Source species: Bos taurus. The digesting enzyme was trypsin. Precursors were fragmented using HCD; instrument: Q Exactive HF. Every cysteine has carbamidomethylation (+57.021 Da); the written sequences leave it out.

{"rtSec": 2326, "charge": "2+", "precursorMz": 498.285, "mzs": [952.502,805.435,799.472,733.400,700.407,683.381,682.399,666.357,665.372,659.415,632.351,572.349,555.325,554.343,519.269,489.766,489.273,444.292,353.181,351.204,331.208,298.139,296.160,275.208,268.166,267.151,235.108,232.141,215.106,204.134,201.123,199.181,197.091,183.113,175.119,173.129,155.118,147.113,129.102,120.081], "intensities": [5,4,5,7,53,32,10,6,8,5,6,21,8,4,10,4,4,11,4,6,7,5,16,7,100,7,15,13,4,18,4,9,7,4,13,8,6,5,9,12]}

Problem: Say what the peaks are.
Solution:
y1 +R 175.119
y2 +G 232.141
y3 +V 331.208
y4 +L 444.292
b5 665.372
y5-H2O 555.325
imm F 120.081

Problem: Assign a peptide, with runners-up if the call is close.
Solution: {"KFFELVGR": 0.99}

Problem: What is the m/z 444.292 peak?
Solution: m/z 444.292 is due to y4, that is, the last 4 residues (LVGR), charge 1+.

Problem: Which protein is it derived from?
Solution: Sulfotransferase (HS3ST1, Q0VCB5), residues 300 to 307.